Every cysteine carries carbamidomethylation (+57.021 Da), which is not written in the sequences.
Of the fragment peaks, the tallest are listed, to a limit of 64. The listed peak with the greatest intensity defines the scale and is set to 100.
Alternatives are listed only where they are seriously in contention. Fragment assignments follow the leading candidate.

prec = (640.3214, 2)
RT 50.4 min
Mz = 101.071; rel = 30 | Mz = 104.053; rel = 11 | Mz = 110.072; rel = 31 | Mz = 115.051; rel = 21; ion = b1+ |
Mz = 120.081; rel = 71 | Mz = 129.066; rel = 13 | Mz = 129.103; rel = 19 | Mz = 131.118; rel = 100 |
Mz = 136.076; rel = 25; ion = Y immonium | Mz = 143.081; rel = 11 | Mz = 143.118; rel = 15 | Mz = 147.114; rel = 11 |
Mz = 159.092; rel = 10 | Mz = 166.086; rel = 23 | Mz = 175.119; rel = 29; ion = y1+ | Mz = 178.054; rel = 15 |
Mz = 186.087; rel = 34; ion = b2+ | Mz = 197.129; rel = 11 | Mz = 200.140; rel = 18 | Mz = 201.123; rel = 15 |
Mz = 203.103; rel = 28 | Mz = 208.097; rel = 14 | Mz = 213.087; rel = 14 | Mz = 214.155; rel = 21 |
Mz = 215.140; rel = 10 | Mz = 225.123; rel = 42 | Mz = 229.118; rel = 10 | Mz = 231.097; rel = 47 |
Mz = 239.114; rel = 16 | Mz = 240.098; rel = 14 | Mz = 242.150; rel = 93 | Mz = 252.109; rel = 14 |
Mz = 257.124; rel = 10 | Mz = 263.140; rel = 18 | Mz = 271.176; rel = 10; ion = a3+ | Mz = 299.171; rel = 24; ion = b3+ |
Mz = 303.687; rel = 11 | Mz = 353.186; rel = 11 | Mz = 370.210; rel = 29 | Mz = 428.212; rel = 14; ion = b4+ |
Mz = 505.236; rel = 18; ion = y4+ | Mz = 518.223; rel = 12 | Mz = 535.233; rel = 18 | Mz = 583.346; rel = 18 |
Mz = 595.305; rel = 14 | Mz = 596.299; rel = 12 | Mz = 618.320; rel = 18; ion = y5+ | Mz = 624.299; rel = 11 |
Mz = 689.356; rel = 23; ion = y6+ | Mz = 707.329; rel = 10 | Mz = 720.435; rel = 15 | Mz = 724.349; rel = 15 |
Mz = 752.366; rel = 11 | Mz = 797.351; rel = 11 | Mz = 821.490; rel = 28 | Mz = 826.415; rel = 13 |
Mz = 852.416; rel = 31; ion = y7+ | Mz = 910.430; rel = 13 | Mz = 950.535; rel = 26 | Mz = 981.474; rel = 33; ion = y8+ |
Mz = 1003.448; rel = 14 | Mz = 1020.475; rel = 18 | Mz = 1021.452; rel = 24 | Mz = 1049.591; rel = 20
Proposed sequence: (carb)-AAIEYAITNDR (prob. 85%)
Mods: carbamylation on the N-terminus | Chemical formula: C54H86N16O20 | Precursor mass error: +6.1 ppm | Bonds covered: 8 of 10

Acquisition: Protease used: trypsin. Spectra from Q Exactive.